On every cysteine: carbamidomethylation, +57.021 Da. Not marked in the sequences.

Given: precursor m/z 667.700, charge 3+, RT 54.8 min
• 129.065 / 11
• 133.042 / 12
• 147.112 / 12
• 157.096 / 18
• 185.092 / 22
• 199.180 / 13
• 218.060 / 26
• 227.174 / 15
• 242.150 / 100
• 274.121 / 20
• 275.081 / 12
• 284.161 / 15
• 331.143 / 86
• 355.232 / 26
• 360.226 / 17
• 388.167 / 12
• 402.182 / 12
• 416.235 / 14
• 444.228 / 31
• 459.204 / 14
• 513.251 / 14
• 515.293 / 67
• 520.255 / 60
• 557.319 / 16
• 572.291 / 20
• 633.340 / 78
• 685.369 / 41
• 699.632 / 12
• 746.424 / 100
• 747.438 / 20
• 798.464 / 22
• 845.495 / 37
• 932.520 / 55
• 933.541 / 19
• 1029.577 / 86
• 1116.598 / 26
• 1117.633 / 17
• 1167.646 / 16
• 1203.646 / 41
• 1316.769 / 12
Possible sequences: {"GAIICGLLSSPSVLLCNVK": "99%"}
PTMs: only the fixed ones
Molecular formula: C87H153N23O26S2
Monoisotopic mass: 2000.0799 Da
Share of listed intensity explained: 87%
Protein match: Thyroglobulin (TG, P01266)
Position in protein: 1745-1763
Observed mass: 2000.078 Da
Matched peaks:
129.065  b2
133.042  immonium C(cam)
147.112  y1
157.096  int SP-CO
185.092  int SP
199.180  int II-CO
218.060  int CG
227.174  int II
242.150  b3
274.121  int IC
275.081  int CN
284.161  int PSV
331.143  int ICG
355.232  b4
360.226  y3
388.167  int LCN
444.228  int IICG
515.293  y9^2
520.255  y4
572.291  b6
633.340  y5
685.369  b7
746.424  y6
798.464  b8
845.495  y7
932.520  y8
1029.577  y9
1116.598  y10
1203.646  y11

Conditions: This one is from Homo sapiens. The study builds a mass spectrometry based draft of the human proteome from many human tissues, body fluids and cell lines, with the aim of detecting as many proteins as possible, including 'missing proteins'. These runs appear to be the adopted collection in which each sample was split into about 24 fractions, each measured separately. Peptide fragmentation: HCD.